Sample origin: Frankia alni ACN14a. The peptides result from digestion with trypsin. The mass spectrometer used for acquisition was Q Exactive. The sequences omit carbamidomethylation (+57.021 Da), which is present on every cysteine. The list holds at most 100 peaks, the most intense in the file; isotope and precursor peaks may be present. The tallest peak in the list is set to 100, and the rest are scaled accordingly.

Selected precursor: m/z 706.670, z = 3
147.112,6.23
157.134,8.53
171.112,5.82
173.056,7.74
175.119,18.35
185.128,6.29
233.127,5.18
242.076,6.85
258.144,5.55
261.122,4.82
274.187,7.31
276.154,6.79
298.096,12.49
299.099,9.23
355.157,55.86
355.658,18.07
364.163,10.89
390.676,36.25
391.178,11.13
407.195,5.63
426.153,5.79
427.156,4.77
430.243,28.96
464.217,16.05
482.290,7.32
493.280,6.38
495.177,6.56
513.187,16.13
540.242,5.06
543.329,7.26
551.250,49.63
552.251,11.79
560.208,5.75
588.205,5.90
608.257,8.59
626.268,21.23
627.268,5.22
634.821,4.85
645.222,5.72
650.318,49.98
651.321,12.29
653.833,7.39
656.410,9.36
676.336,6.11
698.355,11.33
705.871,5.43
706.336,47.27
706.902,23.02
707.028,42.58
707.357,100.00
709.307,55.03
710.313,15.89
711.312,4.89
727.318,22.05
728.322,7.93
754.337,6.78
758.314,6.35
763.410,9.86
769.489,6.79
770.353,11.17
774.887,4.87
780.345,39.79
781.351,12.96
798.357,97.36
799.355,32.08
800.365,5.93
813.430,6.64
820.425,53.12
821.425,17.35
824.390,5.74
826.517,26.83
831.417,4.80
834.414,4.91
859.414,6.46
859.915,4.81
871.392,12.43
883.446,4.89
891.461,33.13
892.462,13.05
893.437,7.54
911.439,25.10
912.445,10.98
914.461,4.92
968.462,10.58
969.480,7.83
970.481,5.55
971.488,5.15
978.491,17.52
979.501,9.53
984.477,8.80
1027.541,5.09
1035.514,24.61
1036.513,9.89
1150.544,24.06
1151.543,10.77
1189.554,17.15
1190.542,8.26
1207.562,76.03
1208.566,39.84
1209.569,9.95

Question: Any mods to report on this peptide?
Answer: Yes, the peptide is modified: deamidation on N11.

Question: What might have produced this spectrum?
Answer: {"HCAGSLTAIGN[Deamidated]GSAGIVSGMEK": "99%"}

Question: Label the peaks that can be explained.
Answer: y1 = 147.112, y2 = 276.154, y3 = 407.195, y4 = 464.217, y5 = 551.250, y6 = 650.318, y7 = 763.410, y8 = 820.425, y9 = 891.461, y10 = 978.491, y11 = 1035.514, y12 = 1150.544, y13 = 1207.562, b2 = 298.096, b4 = 426.153, b5 = 513.187, b6 = 626.268, b7 = 727.318, b7^2 = 364.163, b8 = 798.357, b9 = 911.439, b10 = 968.462, y2-H2O = 258.144, y13-H2O = 1189.554, y13-NH3 = 1190.542, b5-H2O = 495.177, b6-H2O = 608.257, b7-H2O = 709.307, b7-H2O^2 = 355.157, b8-H2O = 780.345, b8-H2O^2 = 390.676, b9-H2O = 893.437, a9 = 883.446, internal AI-CO = 157.134, internal IG = 171.112, internal GN[Deamidated] = 173.056, internal AI = 185.128, b7-H2O^2+i = 355.658, b8-H2O^2+i = 391.178, y5+i = 552.251, b6+i = 627.268, y6+i = 651.321, b7-H2O+i = 710.313, b7-H2O+2i = 711.312, b7+i = 728.322, b8-H2O+i = 781.351, b8+i = 799.355, b8+2i = 800.365, y8+i = 821.425, y9+i = 892.462, b9+i = 912.445, y10+i = 979.501, y11+i = 1036.513, y12+i = 1151.543, y13+i = 1208.566, y13+2i = 1209.569